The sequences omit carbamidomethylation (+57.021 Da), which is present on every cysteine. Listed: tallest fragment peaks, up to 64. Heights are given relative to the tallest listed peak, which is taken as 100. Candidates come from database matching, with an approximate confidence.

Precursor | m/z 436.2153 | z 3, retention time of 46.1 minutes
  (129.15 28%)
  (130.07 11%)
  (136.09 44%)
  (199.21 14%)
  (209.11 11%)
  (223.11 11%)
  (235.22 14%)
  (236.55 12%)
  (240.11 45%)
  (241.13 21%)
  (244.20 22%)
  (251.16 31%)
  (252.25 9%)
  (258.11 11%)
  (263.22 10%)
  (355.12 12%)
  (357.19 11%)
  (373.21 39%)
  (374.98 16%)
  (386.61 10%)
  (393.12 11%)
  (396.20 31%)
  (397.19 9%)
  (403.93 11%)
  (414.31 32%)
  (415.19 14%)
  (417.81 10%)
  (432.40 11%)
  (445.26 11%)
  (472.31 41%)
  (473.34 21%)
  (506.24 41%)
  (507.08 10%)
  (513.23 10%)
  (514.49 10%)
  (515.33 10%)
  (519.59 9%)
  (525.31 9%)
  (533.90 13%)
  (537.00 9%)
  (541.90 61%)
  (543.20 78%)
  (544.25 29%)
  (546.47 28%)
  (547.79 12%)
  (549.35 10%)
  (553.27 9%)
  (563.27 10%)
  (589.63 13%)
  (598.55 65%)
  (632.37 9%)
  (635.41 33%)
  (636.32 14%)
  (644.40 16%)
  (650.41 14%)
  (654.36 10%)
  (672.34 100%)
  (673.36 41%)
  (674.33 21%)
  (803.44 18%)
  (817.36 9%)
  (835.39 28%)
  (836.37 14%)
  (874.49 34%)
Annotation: 244.20 [y2], 373.21 [y3], 472.31 [y4], 635.41 [y5], 251.16 [b2], 414.31 [b3], 543.20 [b4], 672.34 [b5], 835.39 [b6], 396.20 [b3-H2O], 525.31 [b4-H2O], 654.36 [b5-H2O], 817.36 [b6-H2O], 515.33 [a4], 136.09 [Y immonium], 397.19 [b3-H2O M+1], 544.25 [b4 M+1], 636.32 [y5 M+1], 673.36 [b5 M+1], 836.37 [b6 M+1]
Rank 1: HLYEEYVEKP [0.99]
Mods: none
Formula: C61H87N13O19
Explained intensity: 45%
Taxon: Homo sapiens
Observed mass: 1305.624 Da
Cleavage: one end was not made by the enzyme
Residues the ladder does not order: H1-L2, K9-P10

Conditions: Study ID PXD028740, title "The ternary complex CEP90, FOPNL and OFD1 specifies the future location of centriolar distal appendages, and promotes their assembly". Sample organism: Homo sapiens. Conditions of this sample: strain: HEK293 Flp-In T-REx; material: centrosome-nucleus complexes; extract: streptavidin pull-down (BioID). Peptides were produced with trypsin as the protease. Instrument used: Orbitrap Fusion. Fragmentation used: CID. Fragment tolerance: 0.5 m/z.